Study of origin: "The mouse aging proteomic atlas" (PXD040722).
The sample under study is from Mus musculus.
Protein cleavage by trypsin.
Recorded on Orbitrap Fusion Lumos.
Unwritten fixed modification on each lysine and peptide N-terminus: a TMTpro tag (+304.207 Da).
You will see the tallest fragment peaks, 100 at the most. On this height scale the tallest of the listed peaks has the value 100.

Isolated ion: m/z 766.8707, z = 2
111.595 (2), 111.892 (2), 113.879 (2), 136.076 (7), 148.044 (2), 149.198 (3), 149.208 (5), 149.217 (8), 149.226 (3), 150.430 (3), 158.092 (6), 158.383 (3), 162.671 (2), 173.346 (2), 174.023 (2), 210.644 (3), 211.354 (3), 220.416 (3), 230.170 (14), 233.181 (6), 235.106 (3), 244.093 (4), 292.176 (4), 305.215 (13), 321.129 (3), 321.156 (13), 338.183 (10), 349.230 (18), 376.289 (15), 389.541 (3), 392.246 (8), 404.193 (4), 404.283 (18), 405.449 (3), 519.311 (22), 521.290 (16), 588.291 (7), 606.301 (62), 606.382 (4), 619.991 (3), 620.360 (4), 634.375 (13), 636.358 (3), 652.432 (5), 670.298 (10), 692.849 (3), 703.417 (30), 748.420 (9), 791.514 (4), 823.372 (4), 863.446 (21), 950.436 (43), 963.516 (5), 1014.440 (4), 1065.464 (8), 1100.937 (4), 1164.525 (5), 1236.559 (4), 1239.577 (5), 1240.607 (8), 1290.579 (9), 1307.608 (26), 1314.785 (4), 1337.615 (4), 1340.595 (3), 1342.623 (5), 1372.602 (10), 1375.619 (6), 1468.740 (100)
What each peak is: y2 at 338.183, y5 at 670.298, y8 at 1014.440, b1 at 404.283, b2 at 519.311, b3 at 620.360, b4 at 748.420, b5 at 863.446, y1-NH3 at 158.092, y2-NH3 at 321.156, y5-CH4SO at 606.301, y8-CH4SO at 950.436, y9-CH4SO at 1065.464, a1 at 376.289, imm Y at 136.076, tag ion at 305.215
Possible identities:
- VDTQDQGM[Oxidation]YR (0.99)
Molecular formula: C57[13C]7H102N16[15N]2O23S | Error: +0.5 ppm | Explained intensity: 39% | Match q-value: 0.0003 | Protein: Brefeldin A-inhibited guanine nucleotide-exchange protein 1 (Arfgef1, G3X9K3) | Order not fixed by the main ion series: Q6-M8, Y9-R10